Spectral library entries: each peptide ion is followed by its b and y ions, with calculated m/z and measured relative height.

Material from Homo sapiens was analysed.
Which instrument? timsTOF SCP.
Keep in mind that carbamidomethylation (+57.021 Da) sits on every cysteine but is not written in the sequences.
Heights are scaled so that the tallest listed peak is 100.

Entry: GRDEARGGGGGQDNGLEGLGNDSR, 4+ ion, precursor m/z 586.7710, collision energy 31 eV
262.151;78[y2+] 331.167;17[y6++] 343.172;55[b6++] 371.683;39[b7++] 400.194;55[b8++]
428.705;54[b9++] 457.215;51[b10++] 458.199;45[b4+] 485.726;25[b11++] 491.221;75[y4+]
509.252;36[y10++] 529.237;42[b5+] 548.242;98[y5+] 549.755;48[b12++] 607.269;100[b13++]
661.326;18[y6+] 664.290;92[b14++] 685.338;43[b6+] 692.801;88[b15++] 718.348;65[y7+]
742.359;14[b7+] 749.343;46[b16++] 799.381;20[b8+] 813.864;24[b17++] 847.390;54[y8+]
908.420;40[y19++] 960.474;22[y9+] 1017.496;54[y10+]

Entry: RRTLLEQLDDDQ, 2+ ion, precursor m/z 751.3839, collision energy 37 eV
262.103;49[y2+] 313.210;100[b2+] 492.157;40[y4+] 527.341;16[b4+] 605.241;18[y5+]
733.300;19[y6+] 769.468;18[b6+] 862.342;47[y7+] 897.526;66[b7+]

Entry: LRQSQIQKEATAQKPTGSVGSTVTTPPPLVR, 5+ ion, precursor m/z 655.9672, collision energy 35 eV
274.187;44[y2+] 291.192;54[y5++] 339.719;48[y6++] 387.271;45[y3+] 427.746;77[b7++]
484.324;68[y4+] 485.283;37[b4+] 556.315;68[b9++] 581.377;100[y5+] 584.340;57[y11++]
591.833;42[b10++] 613.342;47[b5+] 642.357;60[b11++] 677.875;56[b12++] 678.430;59[y6+]
726.426;67[b6+] 779.477;20[y7+] 854.479;42[b15++] 854.484;34[b7+] 880.525;19[y8+]
905.003;32[b16++] 977.029;54[b18++] 979.594;10[y9+] 982.579;32[b8+] 1149.114;29[b22++]
1354.744;29[b12+]

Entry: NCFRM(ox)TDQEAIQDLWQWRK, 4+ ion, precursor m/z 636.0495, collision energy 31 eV
275.081;41[b2+] 303.214;58[y2+] 489.293;22[y3+] 516.275;9[y7++] 578.250;39[b4+]
580.304;62[y8++] 599.734;43[b9++] 617.352;22[y4+] 636.846;100[y9++] 672.365;47[y10++]
736.886;48[y11++] 800.915;17[y12++] 803.431;61[y5+] 908.952;70[y14++] 916.515;45[y6+]
941.360;38[b7+] 1159.601;30[y8+]

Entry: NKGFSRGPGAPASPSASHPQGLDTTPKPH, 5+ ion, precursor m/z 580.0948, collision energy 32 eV
224.121;46[b4++] 239.642;80[y4++] 243.145;54[b2+] 253.130;100[y2+] 340.690;42[y6++]
381.224;36[y3+] 451.236;87[b9++] 478.277;79[y4+] 483.256;32[y9++] 486.754;49[b10++]
534.267;47[b5+] 535.281;41[b11++] 547.285;58[y10++] 570.799;36[b12++] 579.325;57[y5+]
595.812;47[y11++] 614.315;39[b13++] 664.341;63[y12++] 680.373;31[y6+] 690.368;16[b6+]
706.357;49[b15++] 835.418;60[y16++] 844.442;37[b8+] 878.934;35[y17++] 914.453;73[y18++]
972.501;28[b10+]

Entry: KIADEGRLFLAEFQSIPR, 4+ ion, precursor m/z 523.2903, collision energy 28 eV
272.172;78[y2+] 385.256;6[y3+] 442.253;65[b8++] 472.288;97[y4+] 515.788;37[b9++]
572.330;100[b10++] 600.346;43[y5+] 604.327;23[y10++] 607.848;50[b11++] 672.370;68[b12++]
747.415;27[y6+] 883.500;6[b8+] 1030.568;14[b9+]